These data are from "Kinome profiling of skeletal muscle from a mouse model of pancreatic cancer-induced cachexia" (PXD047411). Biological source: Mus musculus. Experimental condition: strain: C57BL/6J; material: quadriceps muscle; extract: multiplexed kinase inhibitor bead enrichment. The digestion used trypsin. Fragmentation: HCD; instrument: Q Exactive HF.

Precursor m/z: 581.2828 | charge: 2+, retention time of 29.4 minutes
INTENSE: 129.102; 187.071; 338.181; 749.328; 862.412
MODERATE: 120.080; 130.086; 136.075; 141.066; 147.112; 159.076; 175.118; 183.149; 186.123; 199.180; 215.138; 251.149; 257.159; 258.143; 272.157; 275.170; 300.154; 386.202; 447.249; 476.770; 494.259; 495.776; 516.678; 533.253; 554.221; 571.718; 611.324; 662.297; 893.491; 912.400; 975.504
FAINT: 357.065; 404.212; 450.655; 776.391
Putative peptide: GEILSEEEQK
Conf.: confident
PTMs: none
Chemical formula: C48H80N12O21
Share of listed intensity explained: 55%
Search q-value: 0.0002
From protein: Choline/ethanolamine kinase (Chkb, O55229)
Position in protein: 323-332
Peaks accounted for:
  129.10 y1-18
  130.09 y1-17
  147.11 y1
  159.08 a2
  187.07 b2
  257.16 y2-18
  258.14 y2-17
  272.16 a3
  275.17 y2
  300.15 b3
  386.20 y3-18
  404.21 y3
  533.25 y4
  662.30 y5
  749.33 y6
  862.41 y7
  975.50 y8